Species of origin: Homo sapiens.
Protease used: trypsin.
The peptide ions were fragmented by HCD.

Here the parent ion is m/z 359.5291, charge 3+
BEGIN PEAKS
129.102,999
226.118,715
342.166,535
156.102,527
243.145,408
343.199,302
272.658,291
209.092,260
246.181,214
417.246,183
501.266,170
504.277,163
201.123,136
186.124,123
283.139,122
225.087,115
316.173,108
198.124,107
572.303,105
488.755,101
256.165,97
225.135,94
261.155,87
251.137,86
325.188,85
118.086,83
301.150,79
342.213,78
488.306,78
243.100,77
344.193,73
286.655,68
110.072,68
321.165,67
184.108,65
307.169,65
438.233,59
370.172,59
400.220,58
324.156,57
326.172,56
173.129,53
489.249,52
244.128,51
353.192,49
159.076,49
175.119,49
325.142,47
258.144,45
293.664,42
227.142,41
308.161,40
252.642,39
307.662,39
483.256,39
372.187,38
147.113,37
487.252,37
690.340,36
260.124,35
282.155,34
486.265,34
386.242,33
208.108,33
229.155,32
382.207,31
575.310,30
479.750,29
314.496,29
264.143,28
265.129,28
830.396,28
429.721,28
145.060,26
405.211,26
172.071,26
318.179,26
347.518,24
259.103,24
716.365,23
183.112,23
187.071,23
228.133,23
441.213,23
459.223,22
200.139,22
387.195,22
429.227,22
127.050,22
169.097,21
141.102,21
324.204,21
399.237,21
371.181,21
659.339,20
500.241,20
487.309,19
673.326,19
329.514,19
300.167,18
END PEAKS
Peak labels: 147.113: y1 +K | 575.310: y5 | 690.340: y6 +D | 258.144: b2 +KE | 386.242: b3 +K | 501.266: b4 +D | 251.137: b4^2 | 572.303: b5 +A | 286.655: b5^2 | 343.199: b6^2 +L | 129.102: y1-18 | 244.128: y2-18 | 483.256: b4-18 | 353.192: p-18^3
Possible peptides:
1. KEKDALEDK via the M+1 peak (weak)